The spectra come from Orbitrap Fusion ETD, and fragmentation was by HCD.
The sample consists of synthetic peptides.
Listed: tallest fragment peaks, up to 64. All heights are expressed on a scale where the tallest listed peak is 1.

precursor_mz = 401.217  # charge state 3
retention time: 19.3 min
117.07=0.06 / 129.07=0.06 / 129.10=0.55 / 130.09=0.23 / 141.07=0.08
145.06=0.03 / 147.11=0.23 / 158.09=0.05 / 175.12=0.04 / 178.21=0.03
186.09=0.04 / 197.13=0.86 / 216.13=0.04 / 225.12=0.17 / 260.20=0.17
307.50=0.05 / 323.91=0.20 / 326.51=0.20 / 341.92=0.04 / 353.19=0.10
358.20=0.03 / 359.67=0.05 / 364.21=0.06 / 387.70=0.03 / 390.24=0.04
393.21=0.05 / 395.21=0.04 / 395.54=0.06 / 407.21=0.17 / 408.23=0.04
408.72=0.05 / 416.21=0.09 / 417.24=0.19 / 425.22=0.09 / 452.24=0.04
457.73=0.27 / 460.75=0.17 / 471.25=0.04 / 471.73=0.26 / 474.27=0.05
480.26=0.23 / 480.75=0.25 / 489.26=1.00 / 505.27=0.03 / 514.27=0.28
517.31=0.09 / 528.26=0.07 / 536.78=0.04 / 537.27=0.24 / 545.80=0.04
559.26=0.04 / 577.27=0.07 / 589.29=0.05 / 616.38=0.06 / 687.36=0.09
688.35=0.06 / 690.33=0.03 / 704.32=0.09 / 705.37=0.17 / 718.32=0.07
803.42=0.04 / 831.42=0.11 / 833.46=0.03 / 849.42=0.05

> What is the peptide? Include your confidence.
[Gln->pyro-Glu]-QLGSKC[Carbamidomethyl]RELK (prob. 99%)

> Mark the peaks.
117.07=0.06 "internal GS-28" / 129.07=0.06 "unknown" / 129.10=0.55 "y1-18" / 130.09=0.23 "y1-17" / 141.07=0.08 "unknown"
145.06=0.03 "internal GS" / 147.11=0.23 "y1" / 158.09=0.05 "unknown" / 175.12=0.04 "unknown" / 178.21=0.03 "unknown"
186.09=0.04 "unknown" / 197.13=0.86 "a2" / 216.13=0.04 "internal SK" / 225.12=0.17 "b2" / 260.20=0.17 "y2"
307.50=0.05 "y7^3" / 323.91=0.20 "unknown" / 326.51=0.20 "y8^3" / 341.92=0.04 "unknown" / 353.19=0.10 "y5^2"
358.20=0.03 "unknown" / 359.67=0.05 "unknown" / 364.21=0.06 "y9^3" / 387.70=0.03 "unknown" / 390.24=0.04 "unknown"
393.21=0.05 "unknown" / 395.21=0.04 "prec-18^3" / 395.54=0.06 "prec-17^3" / 407.21=0.17 "b7^2" / 408.23=0.04 "y6-18^2"
408.72=0.05 "y6-17^2" / 416.21=0.09 "unknown" / 417.24=0.19 "y6^2" / 425.22=0.09 "unknown" / 452.24=0.04 "y7-17^2"
457.73=0.27 "unknown" / 460.75=0.17 "y7^2" / 471.25=0.04 "unknown" / 471.73=0.26 "b8^2" / 474.27=0.05 "unknown"
480.26=0.23 "unknown" / 480.75=0.25 "y8-17^2" / 489.26=1.00 "y8^2" / 505.27=0.03 "unknown" / 514.27=0.28 "unknown"
517.31=0.09 "unknown" / 528.26=0.07 "b9^2" / 536.78=0.04 "unknown" / 537.27=0.24 "unknown" / 545.80=0.04 "y9^2"
559.26=0.04 "internal C[Carbamidomethyl]REL" / 577.27=0.07 "unknown" / 589.29=0.05 "unknown" / 616.38=0.06 "unknown" / 687.36=0.09 "y5-18"
688.35=0.06 "y5-17" / 690.33=0.03 "unknown" / 704.32=0.09 "unknown" / 705.37=0.17 "y5" / 718.32=0.07 "unknown"
803.42=0.04 "unknown" / 831.42=0.11 "unknown" / 833.46=0.03 "y6" / 849.42=0.05 "unknown"